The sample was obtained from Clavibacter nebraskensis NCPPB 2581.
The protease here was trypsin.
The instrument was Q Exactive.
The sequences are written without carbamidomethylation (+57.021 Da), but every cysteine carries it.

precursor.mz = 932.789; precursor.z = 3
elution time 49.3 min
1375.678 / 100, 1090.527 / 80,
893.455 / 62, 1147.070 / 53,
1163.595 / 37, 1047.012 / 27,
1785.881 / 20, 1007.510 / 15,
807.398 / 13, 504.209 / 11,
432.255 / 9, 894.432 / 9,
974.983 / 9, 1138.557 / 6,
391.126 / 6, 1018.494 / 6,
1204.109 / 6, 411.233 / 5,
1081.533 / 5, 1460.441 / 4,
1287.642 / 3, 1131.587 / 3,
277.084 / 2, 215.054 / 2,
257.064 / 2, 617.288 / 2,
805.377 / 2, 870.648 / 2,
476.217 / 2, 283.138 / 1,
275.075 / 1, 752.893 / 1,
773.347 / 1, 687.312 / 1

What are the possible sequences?
1. M(+15.99)ENLLSGSYPGGAKPDGVLSPYDGLSR: 0.99

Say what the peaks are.
| m/z | ion |
|---|---|
| 432.255 | y4 |
| 807.398 | y7 |
| 894.432 | y8 |
| 1007.510 | y9 |
| 1163.595 | y11 |
| 1375.678 | y13 |
| 893.455 | y18(2+) |
| 974.983 | y19(2+) |
| 1018.494 | y20(2+) |
| 1047.012 | y21(2+) |
| 1090.527 | y22(2+) |
| 1147.070 | y23(2+) |
| 277.084 | b2 |
| 391.126 | b3 |
| 504.209 | b4 |
| 617.288 | b5 |
| 1081.533 | y22-18(2+) |
| 1138.557 | y23-17(2+) |
| 476.217 | a4 |
| 283.138 | PGGA internal |
| 411.233 | PGGAK internal |

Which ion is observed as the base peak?
The peak at m/z 1375.678 is y13: the last 13 residues (PDGVLSPYDGLSR), charge 1+.